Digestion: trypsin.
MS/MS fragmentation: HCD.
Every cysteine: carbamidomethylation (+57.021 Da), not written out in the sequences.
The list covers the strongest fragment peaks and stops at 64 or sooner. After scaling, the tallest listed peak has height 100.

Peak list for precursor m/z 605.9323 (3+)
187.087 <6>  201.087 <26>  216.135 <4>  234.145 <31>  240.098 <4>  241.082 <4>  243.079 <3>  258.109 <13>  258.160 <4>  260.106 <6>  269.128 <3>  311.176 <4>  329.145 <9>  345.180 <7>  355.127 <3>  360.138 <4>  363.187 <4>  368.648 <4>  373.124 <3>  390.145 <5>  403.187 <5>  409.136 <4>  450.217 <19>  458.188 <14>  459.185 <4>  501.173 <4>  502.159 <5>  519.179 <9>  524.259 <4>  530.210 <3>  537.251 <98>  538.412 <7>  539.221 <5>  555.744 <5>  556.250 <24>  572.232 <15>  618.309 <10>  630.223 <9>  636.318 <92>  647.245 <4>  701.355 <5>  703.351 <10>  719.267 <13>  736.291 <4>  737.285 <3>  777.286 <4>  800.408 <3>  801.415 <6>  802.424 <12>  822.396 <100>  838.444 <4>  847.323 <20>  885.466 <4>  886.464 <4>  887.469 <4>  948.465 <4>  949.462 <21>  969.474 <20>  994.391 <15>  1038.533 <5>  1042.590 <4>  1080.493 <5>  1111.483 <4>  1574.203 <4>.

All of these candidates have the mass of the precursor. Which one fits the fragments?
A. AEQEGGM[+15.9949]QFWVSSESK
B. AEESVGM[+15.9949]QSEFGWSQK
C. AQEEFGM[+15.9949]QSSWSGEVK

AEQEGGM[+15.9949]QFWVSSESK, choice A. b and y ions matched in the spectrum: 15 for A, 1 for B and 2 for C.

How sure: 0.99
Assignments: {"y2 +SK": 234.145, "y3 +E": 363.187, "y4 +S": 450.217, "y5 +S": 537.251, "y5++": 269.128, "y6 +V": 636.318, "y7 +W": 822.396, "y8 +F": 969.474, "b2 +AE": 201.087, "b3 +Q": 329.145, "b4 +E": 458.188, "b6 +GG": 572.232, "b7 +M[+15.9949]": 719.267, "b8 +Q": 847.323, "b9 +F": 994.391, "y2-H2O": 216.135, "y3-H2O": 345.180, "y6-H2O": 618.309, "y7-NH3++": 403.187, "y9-NH3": 1080.493, "internal-EQ-H2O": 240.098, "internal-EQ": 258.109, "internal-GGM[+15.9949]Q": 390.145}